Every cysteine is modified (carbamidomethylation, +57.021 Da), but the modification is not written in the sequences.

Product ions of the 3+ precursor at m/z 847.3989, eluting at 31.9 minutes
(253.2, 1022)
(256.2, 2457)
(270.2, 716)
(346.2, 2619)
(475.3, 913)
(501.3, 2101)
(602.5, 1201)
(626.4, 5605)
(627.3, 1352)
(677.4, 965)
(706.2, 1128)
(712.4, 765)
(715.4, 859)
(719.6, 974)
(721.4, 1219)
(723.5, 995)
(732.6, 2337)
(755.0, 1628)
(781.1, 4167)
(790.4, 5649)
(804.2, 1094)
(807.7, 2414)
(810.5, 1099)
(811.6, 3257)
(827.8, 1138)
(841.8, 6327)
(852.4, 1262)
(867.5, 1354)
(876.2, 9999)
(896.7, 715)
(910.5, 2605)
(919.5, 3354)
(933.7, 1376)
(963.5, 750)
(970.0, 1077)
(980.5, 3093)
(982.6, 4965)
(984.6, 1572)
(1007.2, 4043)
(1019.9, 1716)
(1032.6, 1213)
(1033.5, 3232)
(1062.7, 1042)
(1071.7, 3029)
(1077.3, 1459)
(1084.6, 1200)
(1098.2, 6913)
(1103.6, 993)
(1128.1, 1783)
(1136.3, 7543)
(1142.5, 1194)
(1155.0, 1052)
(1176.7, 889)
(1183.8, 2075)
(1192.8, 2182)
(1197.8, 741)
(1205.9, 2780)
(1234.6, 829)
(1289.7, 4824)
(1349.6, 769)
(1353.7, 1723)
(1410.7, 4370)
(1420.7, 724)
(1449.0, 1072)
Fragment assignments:
- y4, 346.2
- y5 +E, 475.3
- y7 +FV, 721.4
- y8 +M, 852.4
- y9 +Q, 980.5
- y11(2+) +RD, 626.4
- y13(2+) +AD, 719.6
- y14(2+) +A, 755.0
- y15(2+) +L, 811.6
- y16(2+) +E, 876.2
- y17(2+) +D, 933.7
- y18(2+) +F, 1007.2
- y19(2+) +E, 1071.7
- y20(2+) +E, 1136.3
- b2 +IR, 270.2
- b6, 790.4
- b7 +E, 919.5
- b8 +L, 1032.6
- b9 +A, 1103.6
- b11 +AD, 1289.7
- b12(2+) +R, 723.5
- b13(2+) +D, 781.1
- b15(2+) +QM, 910.5
- b17(2+) +FV, 1033.5
- b18(2+) +E, 1098.2
- b18(3+), 732.6
- b20(2+) +GG, 1155.0
- b21(2+) +G, 1183.8
- y9-17, 963.5
- y11-17, 1234.6
- y12-17, 1349.6
- y13-17, 1420.7
- y19-18(2+), 1062.7
- b2-17, 253.2
- parent-18(3+), 841.8
ID: IREEFDELAADRDQMFVEGGGR
Reliability: 99%
Formula: C107H166N32O38S
Error: -0.5 ppm
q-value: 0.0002
Precursor neutral mass: 2539.175 Da

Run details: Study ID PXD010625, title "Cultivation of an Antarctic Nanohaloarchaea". The study cultivates the Antarctic nanohaloarchaeon Candidatus Nanohaloarchaeum antarcticus and shows it depends on the haloarchaeal host Halorubrum lacusprofundi. Proteomics of an enrichment co-culture rich in the nanohaloarchaeon assessed its metabolic pathways and the very large SPEARE protein. Protein from one culture was separated by gel electrophoresis into molecular-weight slices, and each slice was analysed. The sample: run type: fraction series; organism: Candidatus Nanohaloarchaeum antarcticus with Halorubrum lacusprofundi (enrichment co-culture); material: cells (whole cell protein extract); extract: SDS-PAGE gel slice, in-gel trypsin digest; fraction: gel slice below 52 kDa. Proteolysis: trypsin. Recorded on Orbitrap Fusion Lumos. Fragment tolerance: 0.5 m/z.